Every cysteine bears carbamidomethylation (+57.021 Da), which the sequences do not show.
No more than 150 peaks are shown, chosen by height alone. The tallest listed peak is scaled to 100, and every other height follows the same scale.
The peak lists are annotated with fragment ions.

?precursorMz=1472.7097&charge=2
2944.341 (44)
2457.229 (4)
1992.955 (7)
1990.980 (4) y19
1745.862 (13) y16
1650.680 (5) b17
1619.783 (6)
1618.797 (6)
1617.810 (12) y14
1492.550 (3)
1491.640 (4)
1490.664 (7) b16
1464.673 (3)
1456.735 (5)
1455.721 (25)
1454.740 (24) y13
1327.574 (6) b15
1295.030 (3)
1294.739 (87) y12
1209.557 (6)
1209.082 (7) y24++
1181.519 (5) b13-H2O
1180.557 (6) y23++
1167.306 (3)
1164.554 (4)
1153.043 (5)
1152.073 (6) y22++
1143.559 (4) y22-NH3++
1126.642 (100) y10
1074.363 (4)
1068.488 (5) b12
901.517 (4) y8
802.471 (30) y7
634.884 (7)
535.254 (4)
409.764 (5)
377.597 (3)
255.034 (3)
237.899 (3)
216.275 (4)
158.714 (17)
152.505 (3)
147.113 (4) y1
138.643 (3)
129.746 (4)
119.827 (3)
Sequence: LLEGDGGPNTGGMGAYCPAPQVSNDLLLK (0.90)
Elemental formula: C126H202N34O43S2; Precursor error: -2.0 ppm; Explained intensity: 63%; Bonds covered: 13 of 28; Source protein: Trifunctional purine biosynthetic protein adenosine-3 (GART, P22102); Protein positions: 221-249; Taxon: Homo sapiens; Neutral mass: 2943.405 Da

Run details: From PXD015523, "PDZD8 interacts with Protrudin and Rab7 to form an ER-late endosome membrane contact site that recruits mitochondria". Organism(s): Homo sapiens. Experimental condition: strain: HCT116; material: cells; treatment: DSP crosslinking; extract: immunoprecipitation, on-bead tryptic digest. Digestion of the proteins employed trypsin. Tandem mass spectra were obtained on Q Exactive Plus. Fragment peaks have been charge-reduced to 1+ wherever their charge could be determined.